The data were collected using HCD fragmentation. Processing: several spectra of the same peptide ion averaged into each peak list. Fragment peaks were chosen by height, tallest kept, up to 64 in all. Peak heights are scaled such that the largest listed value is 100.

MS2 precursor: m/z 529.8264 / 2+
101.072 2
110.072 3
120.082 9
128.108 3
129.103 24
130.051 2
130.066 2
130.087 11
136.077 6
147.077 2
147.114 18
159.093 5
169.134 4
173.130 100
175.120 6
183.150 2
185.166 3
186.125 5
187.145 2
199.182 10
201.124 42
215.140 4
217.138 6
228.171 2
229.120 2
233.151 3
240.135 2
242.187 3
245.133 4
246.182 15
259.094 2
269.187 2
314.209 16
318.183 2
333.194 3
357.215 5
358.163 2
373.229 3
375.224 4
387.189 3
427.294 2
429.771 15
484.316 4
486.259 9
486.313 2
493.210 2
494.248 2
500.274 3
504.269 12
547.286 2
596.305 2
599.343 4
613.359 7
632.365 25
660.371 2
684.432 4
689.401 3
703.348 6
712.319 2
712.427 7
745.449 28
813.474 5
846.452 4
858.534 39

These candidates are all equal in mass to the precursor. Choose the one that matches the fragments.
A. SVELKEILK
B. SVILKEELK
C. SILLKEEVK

Choice C (SILLKEEVK). Ion matches (b and y): 2 for A, 2 for B and 15 for C.

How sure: very strong, 99%
Peak identities: 147.114 = y1, 246.182 = y2, 375.224 = y3, 504.269 = y4, 632.365 = y5, 745.449 = y6, 373.229 = y6²⁺, 858.534 = y7, 429.771 = y7²⁺, 486.313 = y8²⁺, 201.124 = b2, 314.209 = b3, 427.294 = b4, 684.432 = b6, 813.474 = b7, 129.103 = y1-H2O, 130.087 = y1-NH3, 228.171 = y2-H2O, 357.215 = y3-H2O, 486.259 = y4-H2O, 173.130 = a2, 229.120 = int(EV), 242.187 = int(LK), 259.094 = int(EE), 358.163 = int(EEV), 387.189 = int(KEE), 484.316 = int(LLKE), 500.274 = int(LKEE)